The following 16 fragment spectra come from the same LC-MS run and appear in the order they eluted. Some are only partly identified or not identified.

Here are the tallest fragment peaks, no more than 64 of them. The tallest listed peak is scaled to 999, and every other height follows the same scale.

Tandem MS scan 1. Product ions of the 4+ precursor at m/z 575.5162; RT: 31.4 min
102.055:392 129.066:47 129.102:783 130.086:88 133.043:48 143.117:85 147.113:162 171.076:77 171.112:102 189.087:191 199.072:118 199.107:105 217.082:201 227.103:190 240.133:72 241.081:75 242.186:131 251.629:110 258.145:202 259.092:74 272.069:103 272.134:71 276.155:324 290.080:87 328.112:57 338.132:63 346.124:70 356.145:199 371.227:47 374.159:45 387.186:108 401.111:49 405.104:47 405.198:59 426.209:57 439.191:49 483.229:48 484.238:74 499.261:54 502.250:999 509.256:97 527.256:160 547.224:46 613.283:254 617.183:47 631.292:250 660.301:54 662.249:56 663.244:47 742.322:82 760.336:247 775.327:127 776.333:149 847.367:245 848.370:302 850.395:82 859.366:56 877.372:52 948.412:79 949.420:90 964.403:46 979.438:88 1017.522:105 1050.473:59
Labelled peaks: 147.113: y1 +K; 1017.522: y9; 509.256: y9++; 272.134: b2 +RD; 426.209: b4 +PG; 527.256: b5 +T; 129.102: y1-H2O; 130.086: y1-NH3; 499.261: a5; 102.055: imm E
Match: RDPGTPEN[Deamidated]GNDQPQSDKESVK
Reliability: 0.65
Alternatives: RDPGTPENGNDQ[Deamidated]PQSDKESVK, probability 0.10; RDPGTPENGN[Deamidated]DQPQSDKESVK, probability 0.10
Localization is not certain.
Organism: Mus musculus

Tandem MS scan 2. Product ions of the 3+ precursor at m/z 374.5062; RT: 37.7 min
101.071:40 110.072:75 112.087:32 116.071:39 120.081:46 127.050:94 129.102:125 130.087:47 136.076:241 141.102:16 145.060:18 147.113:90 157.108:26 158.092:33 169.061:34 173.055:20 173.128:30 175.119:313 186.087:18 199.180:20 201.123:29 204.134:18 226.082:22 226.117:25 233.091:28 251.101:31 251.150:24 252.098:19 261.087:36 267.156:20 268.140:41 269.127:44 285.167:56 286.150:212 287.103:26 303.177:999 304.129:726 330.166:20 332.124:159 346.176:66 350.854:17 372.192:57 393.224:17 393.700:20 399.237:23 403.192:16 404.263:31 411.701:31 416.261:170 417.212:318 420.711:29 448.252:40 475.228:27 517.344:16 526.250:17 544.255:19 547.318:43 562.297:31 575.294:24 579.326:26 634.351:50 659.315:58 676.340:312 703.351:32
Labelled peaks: 147.113: y1 +K; 544.255: y4 +EMH; 393.700: y6++ +NK; 475.228: y7++ +Y; 173.055: b2 +GD; 129.102: y1-H2O; 130.087: y1-NH3; 145.060: a2; 110.072: imm H; 136.076: imm Y
Match: GDYNKEMHK
Reliability: 0.65

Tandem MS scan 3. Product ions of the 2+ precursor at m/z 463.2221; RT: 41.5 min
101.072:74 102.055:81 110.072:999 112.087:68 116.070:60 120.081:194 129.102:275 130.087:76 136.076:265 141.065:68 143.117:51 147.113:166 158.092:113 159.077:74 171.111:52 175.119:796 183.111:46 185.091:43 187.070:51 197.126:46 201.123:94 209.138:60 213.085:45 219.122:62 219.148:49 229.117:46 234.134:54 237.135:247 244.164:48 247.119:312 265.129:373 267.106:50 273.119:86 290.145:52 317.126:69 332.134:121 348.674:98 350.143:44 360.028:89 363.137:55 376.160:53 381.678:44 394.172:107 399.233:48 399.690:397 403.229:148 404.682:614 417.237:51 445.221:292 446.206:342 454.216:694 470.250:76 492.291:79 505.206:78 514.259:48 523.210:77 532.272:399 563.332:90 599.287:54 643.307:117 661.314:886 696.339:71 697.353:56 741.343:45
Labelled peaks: 175.119: y1 +R; 290.145: y2 +D; 403.229: y3 +I; 532.272: y4 +E; 661.314: y5 +E; 399.690: y6++ +H; 265.129: b2 +[Formyl]-VH; 394.172: b3 +E; 523.210: b4 +E; 158.092: y1-NH3; 273.119: y2-NH3; 514.259: y4-H2O; 643.307: y5-H2O; 247.119: b2-H2O; 505.206: b4-H2O; 237.135: a2; 454.216: precursor-H2O++; 201.123: internal ID-CO; 229.117: internal ID; 267.106: internal HE; 102.055: imm E; 110.072: imm H; 112.087: imm R-NH3
Match: [Formyl]-VHEEIDR
Reliability: 0.85
Modified residues: formylation on the N-terminus
Precursor mass error: -0.5 ppm
Backbone bonds with an ion: 6 of 6

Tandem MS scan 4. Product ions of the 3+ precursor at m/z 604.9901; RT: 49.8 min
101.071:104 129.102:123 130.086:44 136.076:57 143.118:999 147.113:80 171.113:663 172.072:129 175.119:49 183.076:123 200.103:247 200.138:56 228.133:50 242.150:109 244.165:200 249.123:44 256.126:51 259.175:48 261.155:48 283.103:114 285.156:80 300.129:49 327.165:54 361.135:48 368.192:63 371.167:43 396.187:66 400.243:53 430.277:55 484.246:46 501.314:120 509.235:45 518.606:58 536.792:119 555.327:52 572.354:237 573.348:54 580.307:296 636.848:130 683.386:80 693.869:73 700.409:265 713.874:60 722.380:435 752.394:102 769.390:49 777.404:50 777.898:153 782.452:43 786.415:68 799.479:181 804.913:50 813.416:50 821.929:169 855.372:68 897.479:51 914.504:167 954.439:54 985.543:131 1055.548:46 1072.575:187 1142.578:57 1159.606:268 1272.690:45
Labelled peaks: 147.113: y1 +K; 799.479: y7; 400.243: y7++; 914.504: y8 +D; 985.543: y9 +A; 1072.575: y10 +S; 536.792: y10++; 821.929: y15++; 171.113: b2 +AV; 555.327: b5 +QKQ; 1142.578: b11; 129.102: y1-H2O; 130.086: y1-NH3; 782.452: y7-NH3; 897.479: y8-NH3; 1055.548: y10-NH3; 813.416: y15-NH3++; 143.118: a2; 101.071: imm Q
Match: AVQKQADSADKRPAE[Methyl]GK
Reliability: 0.30
Alternatives: AVQKQADSADKR[Methyl]PAEGK, probability 0.30; AVQKQADSADK[Methyl]RPAEGK, probability 0.25
Localization is not certain.
Organism: Mus musculus

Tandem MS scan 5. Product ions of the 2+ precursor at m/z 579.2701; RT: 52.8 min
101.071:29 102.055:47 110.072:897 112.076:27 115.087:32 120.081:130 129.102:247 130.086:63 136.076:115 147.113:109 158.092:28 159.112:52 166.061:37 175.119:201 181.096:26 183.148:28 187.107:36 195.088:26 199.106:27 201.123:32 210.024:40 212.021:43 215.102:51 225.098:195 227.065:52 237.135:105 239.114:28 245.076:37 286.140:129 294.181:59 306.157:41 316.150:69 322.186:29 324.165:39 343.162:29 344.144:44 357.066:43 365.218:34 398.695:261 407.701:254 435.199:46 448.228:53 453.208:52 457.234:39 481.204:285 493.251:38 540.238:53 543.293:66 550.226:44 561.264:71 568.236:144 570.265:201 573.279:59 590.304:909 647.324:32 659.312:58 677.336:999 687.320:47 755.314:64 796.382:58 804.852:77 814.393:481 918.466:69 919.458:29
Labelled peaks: 175.119: y1 +R; 322.186: y2 +F; 493.251: y4 +GN; 590.304: y5 +P; 677.336: y6 +S; 814.393: y7 +H; 407.701: y7++; 457.234: y8++ +V; 245.076: b2 +[Formyl]-TD; 344.144: b3 +V; 481.204: b4 +H; 568.236: b5 +S; 158.092: y1-NH3; 573.279: y5-NH3; 796.382: y7-H2O; 398.695: y7-H2O++; 448.228: y8-H2O++; 227.065: b2-H2O; 550.226: b5-H2O; 102.055: a1; 316.150: a3; 453.208: a4; 540.238: a5; 570.265: precursor-H2O++; 187.107: internal DV-CO; 215.102: internal DV; 225.098: internal HS; 237.135: internal VH; 306.157: internal VHS-H2O; 324.165: internal VHS; 110.072: imm H; 120.081: imm F
Match: [Formyl]-TDVHSPGNFR
Reliability: 0.85
Modified residues: formylation on the N-terminus
Precursor mass error: -0.4 ppm
Backbone bonds with an ion: 7 of 9
Organism: Mus musculus

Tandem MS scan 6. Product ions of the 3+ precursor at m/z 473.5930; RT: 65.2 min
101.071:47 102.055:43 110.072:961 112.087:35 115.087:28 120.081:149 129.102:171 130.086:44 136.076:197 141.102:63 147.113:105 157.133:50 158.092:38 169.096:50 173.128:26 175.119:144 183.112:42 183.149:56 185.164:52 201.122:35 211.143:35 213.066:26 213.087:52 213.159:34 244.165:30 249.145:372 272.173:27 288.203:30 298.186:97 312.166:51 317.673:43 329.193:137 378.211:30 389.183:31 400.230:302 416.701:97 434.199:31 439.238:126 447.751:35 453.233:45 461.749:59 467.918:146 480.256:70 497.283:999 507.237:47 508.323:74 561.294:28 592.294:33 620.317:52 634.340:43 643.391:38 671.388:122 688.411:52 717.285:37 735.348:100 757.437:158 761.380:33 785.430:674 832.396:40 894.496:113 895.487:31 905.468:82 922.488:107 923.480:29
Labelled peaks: 175.119: y1 +R; 272.173: y2 +P; 329.193: y3 +G; 400.230: y4 +A; 497.283: y5 +P; 249.145: y5++; 634.340: y6 +H; 317.673: y6++; 561.294: y10++; 298.186: b2 +[Formyl]-LR; 508.323: b4 +PL; 671.388: b5 +Y; 785.430: b6 +N; 922.488: b7 +H; 461.749: b7++; 158.092: y1-NH3; 312.166: y3-NH3; 480.256: y5-NH3; 378.211: b3-NH3; 905.468: b7-NH3; 453.233: b7-NH3++; 643.391: a5; 757.437: a6; 894.496: a7; 467.918: precursor-NH3+++; 141.102: internal PA-CO; 169.096: internal PA; 183.149: internal PL-CO; 211.143: internal PL; 110.072: imm H; 112.087: imm R-NH3; 136.076: imm Y
Match: [Formyl]-LRPLYNHPAGPR
Reliability: 0.85
Modified residues: formylation on the N-terminus
Precursor mass error: -0.5 ppm
Backbone bonds with an ion: 9 of 11
Organism: Mus musculus

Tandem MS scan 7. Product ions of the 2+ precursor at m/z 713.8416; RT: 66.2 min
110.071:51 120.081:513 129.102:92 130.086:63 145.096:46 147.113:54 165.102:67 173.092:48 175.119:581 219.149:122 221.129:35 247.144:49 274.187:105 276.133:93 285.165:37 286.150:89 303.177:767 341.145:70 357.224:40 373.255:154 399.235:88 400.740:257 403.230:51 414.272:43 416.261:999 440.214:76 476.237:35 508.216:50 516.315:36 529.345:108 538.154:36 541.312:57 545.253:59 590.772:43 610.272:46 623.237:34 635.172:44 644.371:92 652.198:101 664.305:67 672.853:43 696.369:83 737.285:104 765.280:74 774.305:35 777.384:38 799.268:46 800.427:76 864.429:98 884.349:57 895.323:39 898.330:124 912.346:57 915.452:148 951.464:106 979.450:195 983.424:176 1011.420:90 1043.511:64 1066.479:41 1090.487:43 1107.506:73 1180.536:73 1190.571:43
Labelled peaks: 175.119: y1 +R; 303.177: y2 +Q; 416.261: y3 +I; 529.345: y4 +I; 644.371: y5 +D; 400.740: y6++ +R; 951.464: y7 +C[Trioxidation]; 476.237: y7++; 1180.536: y9 +ND; 590.772: y9++; 664.305: y10++ +F; 247.144: b2 +VF; 898.330: b7; 1011.420: b8 +I; 285.165: y2-H2O; 286.150: y2-NH3; 399.235: y3-NH3; 219.149: a2; 983.424: a8; 538.154: internal DC[Trioxidation]RD; 120.081: imm F
Match: VFNDC[Trioxidation]RDIIQR
Reliability: 0.90
Modified residues: trioxidation on C5
Precursor mass error: +1.1 ppm
Backbone bonds with an ion: 9 of 10

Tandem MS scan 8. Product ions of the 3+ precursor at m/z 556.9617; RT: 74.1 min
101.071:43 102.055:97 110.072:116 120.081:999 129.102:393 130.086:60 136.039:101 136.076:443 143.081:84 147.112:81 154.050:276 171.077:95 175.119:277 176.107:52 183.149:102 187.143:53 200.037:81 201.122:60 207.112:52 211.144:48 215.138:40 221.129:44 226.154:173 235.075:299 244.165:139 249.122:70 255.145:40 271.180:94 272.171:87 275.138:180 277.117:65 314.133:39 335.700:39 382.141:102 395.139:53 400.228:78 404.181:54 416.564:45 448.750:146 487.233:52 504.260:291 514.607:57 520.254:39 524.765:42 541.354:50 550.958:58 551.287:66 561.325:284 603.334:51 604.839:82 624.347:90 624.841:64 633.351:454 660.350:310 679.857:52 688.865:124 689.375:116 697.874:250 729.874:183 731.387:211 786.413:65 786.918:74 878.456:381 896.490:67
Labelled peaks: 175.119: y1 +R; 541.354: y4 +PLR; 271.180: y4++; 335.700: y5++ +E; 400.228: y6++ +E; 896.490: y7 +P; 448.750: y7++; 561.325: y9++ +PK; 604.839: y10++ +S; 633.351: y11++ +G; 697.874: y12++ +E; 514.607: y13+++ +F; 275.138: b2 +[Formyl]-VF; 404.181: b3 +E; 624.347: y11-H2O++; 624.841: y11-NH3++; 688.865: y12-H2O++; 550.958: precursor-H2O+++; 551.287: precursor-NH3+++; 102.055: imm E; 120.081: imm F
Match: [Formyl]-VFEGSPKPEEPLRR
Reliability: 0.80

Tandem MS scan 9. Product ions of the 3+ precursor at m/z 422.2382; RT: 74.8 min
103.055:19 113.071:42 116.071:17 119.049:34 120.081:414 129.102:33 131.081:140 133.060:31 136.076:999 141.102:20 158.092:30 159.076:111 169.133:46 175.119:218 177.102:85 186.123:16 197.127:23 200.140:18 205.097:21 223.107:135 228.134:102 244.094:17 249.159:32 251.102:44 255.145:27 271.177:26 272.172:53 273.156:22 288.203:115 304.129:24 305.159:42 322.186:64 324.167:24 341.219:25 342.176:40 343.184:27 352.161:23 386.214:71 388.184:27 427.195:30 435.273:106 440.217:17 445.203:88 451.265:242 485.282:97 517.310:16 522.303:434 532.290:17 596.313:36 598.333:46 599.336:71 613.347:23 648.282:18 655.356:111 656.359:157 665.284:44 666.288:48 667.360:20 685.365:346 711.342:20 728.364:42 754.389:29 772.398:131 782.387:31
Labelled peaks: 175.119: y1 +R; 272.172: y2 +P; 386.214: y3 +N; 485.282: y4 +V; 613.347: y5 +Q; 728.364: y6 +N[Deamidated]; 228.134: b2 +LN; 341.219: b3 +I; 158.092: y1-NH3; 255.145: y2-NH3; 596.313: y5-NH3; 711.342: y6-NH3; 200.140: a2
Match: LNIPVN[Deamidated]QVNPR
Reliability: 0.85
Modified residues: deamidation on N6
Precursor mass error: -0.6 ppm
Backbone bonds with an ion: 8 of 10
Organism: Mus musculus

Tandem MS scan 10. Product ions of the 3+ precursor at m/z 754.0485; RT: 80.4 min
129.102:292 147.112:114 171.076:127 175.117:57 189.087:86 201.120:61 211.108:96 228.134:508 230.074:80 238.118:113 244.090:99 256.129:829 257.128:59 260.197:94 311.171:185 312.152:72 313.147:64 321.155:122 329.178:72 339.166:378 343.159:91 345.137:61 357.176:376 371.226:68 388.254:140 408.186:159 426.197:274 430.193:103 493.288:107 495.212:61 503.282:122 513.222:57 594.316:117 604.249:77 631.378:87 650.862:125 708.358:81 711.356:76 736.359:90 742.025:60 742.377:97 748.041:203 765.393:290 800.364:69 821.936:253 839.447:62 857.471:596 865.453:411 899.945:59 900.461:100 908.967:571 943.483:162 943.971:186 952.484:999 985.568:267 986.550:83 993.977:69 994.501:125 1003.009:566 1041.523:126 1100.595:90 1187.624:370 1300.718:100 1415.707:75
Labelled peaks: 147.112: y1 +K; 260.197: y2 +L; 388.254: y3 +Q; 503.282: y4 +D; 631.378: y5 +K; 857.471: y7 +PE; 985.568: y8 +K; 493.288: y8++; 1100.595: y9 +D; 1187.624: y10 +S; 594.316: y10++; 1300.718: y11 +I; 650.862: y11++; 765.393: y13++ +ND; 821.936: y14++ +L; 865.453: y15++ +S; 908.967: y16++ +S; 952.484: y17++ +S; 1003.009: y18++ +T; 256.129: b2 +[Formyl]-NL; 357.176: b3 +T; 129.102: y1-H2O; 371.226: y3-NH3; 900.461: y16-NH3++; 943.483: y17-H2O++; 943.971: y17-NH3++; 994.501: y18-NH3++; 238.118: b2-H2O; 339.166: b3-H2O; 426.197: b4-H2O; 228.134: a2; 329.178: a3; 748.041: precursor-H2O+++; 171.076: internal TS-H2O; 189.087: internal TS; 343.159: internal LND; 430.193: internal SLND
Match: [Formyl]-NLTSSSLNDISDKPEKDQLK
Reliability: 0.90
Modified residues: formylation on the N-terminus
Precursor mass error: +0.3 ppm
Backbone bonds with an ion: 16 of 19
Organism: Mus musculus

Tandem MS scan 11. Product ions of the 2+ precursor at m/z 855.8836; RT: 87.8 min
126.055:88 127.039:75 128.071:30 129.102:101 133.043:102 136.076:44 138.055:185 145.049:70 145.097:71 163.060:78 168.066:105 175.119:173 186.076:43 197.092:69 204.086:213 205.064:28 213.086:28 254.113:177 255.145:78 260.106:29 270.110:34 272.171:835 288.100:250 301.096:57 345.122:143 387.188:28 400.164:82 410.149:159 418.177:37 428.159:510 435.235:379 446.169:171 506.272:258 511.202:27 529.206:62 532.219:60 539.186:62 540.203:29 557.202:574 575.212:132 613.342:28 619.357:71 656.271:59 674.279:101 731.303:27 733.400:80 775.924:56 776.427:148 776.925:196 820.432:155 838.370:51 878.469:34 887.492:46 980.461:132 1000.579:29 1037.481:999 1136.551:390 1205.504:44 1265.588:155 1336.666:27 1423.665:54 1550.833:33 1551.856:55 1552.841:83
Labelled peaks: 175.119: y1 +R; 272.171: y2 +P; 435.235: y3 +Y; 506.272: y4 +A; 619.357: y5 +I; 733.400: y6 +N; 820.432: y7 +S; 980.461: y8 +C[Carbamidomethyl]; 1037.481: y9 +G; 1136.551: y10 +V; 1265.588: y11 +E; 1423.665: y13 +GT; 128.071: b1 +[Formyl]-V; 288.100: b2 +C[Carbamidomethyl]; 345.122: b3 +G; 446.169: b4 +T; 575.212: b5 +E; 674.279: b6 +V; 731.303: b7 +G; 255.145: y2-NH3; 428.159: b4-H2O; 557.202: b5-H2O; 656.271: b6-H2O; 260.106: a2; 418.177: a4; 387.188: internal GTEV; 133.043: imm C(cam); 136.076: imm Y
Match: [Formyl]-VC[Carbamidomethyl]GTEVGC[Carbamidomethyl]SNIAYPR
Reliability: 0.90
Modified residues: formylation on the N-terminus, carbamidomethylation on C2 and carbamidomethylation on C8
Precursor mass error: +1.5 ppm
Backbone bonds with an ion: 14 of 14
Organism: Mus musculus

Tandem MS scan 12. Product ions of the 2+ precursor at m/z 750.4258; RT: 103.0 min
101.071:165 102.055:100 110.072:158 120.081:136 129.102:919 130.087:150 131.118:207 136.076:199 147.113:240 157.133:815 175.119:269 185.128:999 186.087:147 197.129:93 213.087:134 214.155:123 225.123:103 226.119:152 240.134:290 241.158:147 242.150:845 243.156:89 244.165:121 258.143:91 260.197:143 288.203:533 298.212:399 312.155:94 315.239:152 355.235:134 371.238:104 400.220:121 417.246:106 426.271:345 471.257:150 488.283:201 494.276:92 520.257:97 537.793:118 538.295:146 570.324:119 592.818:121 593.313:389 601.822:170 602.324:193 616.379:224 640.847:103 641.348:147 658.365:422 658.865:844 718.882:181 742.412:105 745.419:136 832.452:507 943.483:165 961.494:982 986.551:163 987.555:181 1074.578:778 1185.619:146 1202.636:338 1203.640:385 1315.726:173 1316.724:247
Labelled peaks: 175.119: y1 +R; 288.203: y2 +L; 417.246: y3 +E; 488.283: y4 +A; 616.379: y5 +K; 745.419: y6 +E; 832.452: y7 +S; 961.494: y8 +E; 1074.578: y9 +I; 537.793: y9++; 1202.636: y10 +Q; 601.822: y10++; 1315.726: y11 +L; 658.365: y11++; 185.128: b2 +AI; 298.212: b3 +L; 426.271: b4 +Q; 400.220: y3-NH3; 471.257: y4-NH3; 943.483: y8-H2O; 1185.619: y10-NH3; 592.818: y10-H2O++; 593.313: y10-NH3++; 157.133: a2; 214.155: internal LQ-CO; 240.134: internal EK-H2O; 242.150: internal LQ; 258.143: internal EK; 355.235: internal ILQ; 101.071: imm Q; 102.055: imm E; 538.295: y9++ 13C; 602.324: y10++ 13C; 1203.640: y10 13C; 1316.724: y11 13C
Match: AILQIESEKAELR
Reliability: 0.99
Modified residues: none
Precursor mass error: +1.0 ppm
Backbone bonds with an ion: 11 of 12
Organism: Mus musculus

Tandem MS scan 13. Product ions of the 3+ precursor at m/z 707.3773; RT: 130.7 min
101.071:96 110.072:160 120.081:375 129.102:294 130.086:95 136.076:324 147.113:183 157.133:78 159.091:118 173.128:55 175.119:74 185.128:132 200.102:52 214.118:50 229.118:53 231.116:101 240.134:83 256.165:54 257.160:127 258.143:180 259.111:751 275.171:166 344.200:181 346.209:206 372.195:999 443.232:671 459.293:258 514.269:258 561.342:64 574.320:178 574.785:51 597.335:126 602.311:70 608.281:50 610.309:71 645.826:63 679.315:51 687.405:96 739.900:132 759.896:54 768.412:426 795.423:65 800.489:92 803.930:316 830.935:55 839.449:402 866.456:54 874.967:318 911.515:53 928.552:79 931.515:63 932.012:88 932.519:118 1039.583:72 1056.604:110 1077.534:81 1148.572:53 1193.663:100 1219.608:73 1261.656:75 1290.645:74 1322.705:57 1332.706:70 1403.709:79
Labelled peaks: 147.113: y1 +K; 275.171: y2 +Q; 346.209: y3 +A; 459.293: y4 +L; 574.320: y5 +D; 687.405: y6 +L; 800.489: y7 +L; 928.552: y8 +Q; 1056.604: y9 +Q; 1193.663: y10 +H; 597.335: y10++; 1322.705: y11 +E; 739.900: y13++ +GV; 768.412: y14++ +G; 803.930: y15++ +A; 839.449: y16++ +A; 874.967: y17++ +A; 931.515: y18++ +L; 259.111: b2 +[Formyl]-MV; 372.195: b3 +L; 443.232: b4 +A; 514.269: b5 +A; 129.102: y1-H2O; 130.086: y1-NH3; 257.160: y2-H2O; 258.143: y2-NH3; 911.515: y8-NH3; 1039.583: y9-NH3; 759.896: y14-NH3++; 795.423: y15-NH3++; 830.935: y16-NH3++; 866.456: y17-NH3++; 231.116: a2; 157.133: internal LA-CO; 185.128: internal LA; 200.102: internal AQ; 214.118: internal AAA; 229.118: internal VE; 256.165: internal LAA; 101.071: imm Q; 110.072: imm H; 932.012: y18++ 13C; 932.519: y18++ 13C2
Match: [Formyl]-MVLAAAGGVEHQQLLDLAQK
Reliability: 0.90
Modified residues: formylation on the N-terminus
Precursor mass error: +0.2 ppm
Backbone bonds with an ion: 17 of 19
Organism: Mus musculus

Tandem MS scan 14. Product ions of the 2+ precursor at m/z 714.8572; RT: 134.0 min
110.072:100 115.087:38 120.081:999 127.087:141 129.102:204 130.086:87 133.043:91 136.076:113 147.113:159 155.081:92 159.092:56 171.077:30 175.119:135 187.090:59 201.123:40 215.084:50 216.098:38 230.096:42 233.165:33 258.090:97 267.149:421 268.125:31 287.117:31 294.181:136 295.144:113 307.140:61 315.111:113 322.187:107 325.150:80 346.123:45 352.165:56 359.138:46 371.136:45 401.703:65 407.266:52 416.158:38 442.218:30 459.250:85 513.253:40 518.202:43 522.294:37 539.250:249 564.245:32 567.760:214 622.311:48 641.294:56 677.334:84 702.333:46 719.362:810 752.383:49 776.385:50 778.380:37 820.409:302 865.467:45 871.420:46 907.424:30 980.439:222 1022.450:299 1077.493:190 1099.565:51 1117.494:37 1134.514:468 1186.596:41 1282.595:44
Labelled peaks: 147.113: y1 +K; 294.181: y2 +F; 407.266: y3 +L; 522.294: y4 +D; 752.383: y6 +TE; 865.467: y7 +L; 1099.565: y9 +SF; 564.245: b5; 677.334: b6 +L; 778.380: b7 +T; 907.424: b8 +E; 1022.450: b9 +D; 1282.595: b11 +LF; 129.102: y1-H2O; 130.086: y1-NH3; 346.123: internal TED; 120.081: imm F
Match: M[Oxidation]LS[Dehydrated]SFLTEDLFK
Reliability: 0.55

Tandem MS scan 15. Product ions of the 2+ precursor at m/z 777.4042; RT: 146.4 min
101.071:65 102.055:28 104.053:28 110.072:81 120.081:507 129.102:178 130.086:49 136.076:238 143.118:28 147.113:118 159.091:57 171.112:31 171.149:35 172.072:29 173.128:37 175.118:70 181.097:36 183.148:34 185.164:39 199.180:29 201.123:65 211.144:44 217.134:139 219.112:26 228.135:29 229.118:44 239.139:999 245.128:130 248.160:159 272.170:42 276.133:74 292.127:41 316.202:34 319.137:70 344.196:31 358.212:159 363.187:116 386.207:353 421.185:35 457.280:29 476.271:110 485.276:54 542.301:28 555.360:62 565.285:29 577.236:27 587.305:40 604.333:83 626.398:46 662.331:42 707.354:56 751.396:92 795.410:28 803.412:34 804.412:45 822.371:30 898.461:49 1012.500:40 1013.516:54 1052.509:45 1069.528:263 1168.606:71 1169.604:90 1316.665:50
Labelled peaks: 147.113: y1 +K; 248.160: y2 +T; 363.187: y3 +D; 476.271: y4 +I; 604.333: y5 +Q; 751.396: y6 +F; 898.461: y7 +F; 1012.500: y8 +N; 1069.528: y9 +G; 1168.606: y10 +V; 239.139: b2 +[Formyl]-LP; 386.207: b3 +F; 485.276: b4 +V; 542.301: b5 +G; 803.412: b7 +NF; 129.102: y1-H2O; 130.086: y1-NH3; 587.305: y5-NH3; 1052.509: y9-NH3; 211.144: a2; 358.212: a3; 457.280: a4; 172.072: internal GN; 201.123: internal ID-CO; 217.134: internal PF-CO; 229.118: internal ID; 245.128: internal PF; 276.133: internal FQ; 319.137: internal GNF; 344.196: internal PFV; 662.331: internal PFVGNF; 101.071: imm Q; 120.081: imm F; 1169.604: y10 13C
Match: [Formyl]-LPFVGNFFQIDTK
Reliability: 0.90
Modified residues: formylation on the N-terminus
Precursor mass error: +0.8 ppm
Backbone bonds with an ion: 11 of 12
Organism: Mus musculus

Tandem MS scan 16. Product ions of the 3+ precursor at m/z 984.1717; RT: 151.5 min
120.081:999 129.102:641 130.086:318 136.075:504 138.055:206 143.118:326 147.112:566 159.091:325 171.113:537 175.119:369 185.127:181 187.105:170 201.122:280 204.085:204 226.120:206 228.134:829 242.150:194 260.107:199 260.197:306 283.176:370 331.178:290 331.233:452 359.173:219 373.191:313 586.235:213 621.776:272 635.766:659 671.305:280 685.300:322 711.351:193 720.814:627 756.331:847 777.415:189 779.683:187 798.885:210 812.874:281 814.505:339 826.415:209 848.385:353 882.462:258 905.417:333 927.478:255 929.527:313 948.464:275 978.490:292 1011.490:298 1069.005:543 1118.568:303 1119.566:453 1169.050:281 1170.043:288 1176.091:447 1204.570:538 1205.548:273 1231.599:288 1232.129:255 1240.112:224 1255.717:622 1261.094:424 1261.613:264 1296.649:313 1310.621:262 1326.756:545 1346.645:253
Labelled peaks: 147.112: y1 +K; 260.197: y2 +L; 331.233: y3 +A; 814.505: y8; 929.527: y9 +D; 1255.717: y13; 1326.756: y14 +A; 1176.091: y24++; 1240.112: y25++ +Q; 1296.649: y26++ +L; 171.113: b2 +VA; 228.134: b3 +G; 359.173: b4 +M; 129.102: y1-H2O; 130.086: y1-NH3; 1231.599: y25-NH3++; 143.118: a2; 331.178: a4; 978.490: precursor-NH3+++; 242.150: internal AVA; 260.107: internal AGM; 373.191: internal MLQ; 120.081: imm F
Match: VAGMLQNFEGNAVAAIAGGLVDAEALVALK + a calcium ion in place of two protons (+37.947 Da) (site open)
Reliability: 0.40

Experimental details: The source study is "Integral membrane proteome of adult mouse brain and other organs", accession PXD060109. This sample is of Mus musculus origin. Experimental condition: genotype: wild type; material: kidney; extract: integral membrane fraction (carbonate-extracted); time: adult. Digestion of the proteins employed trypsin.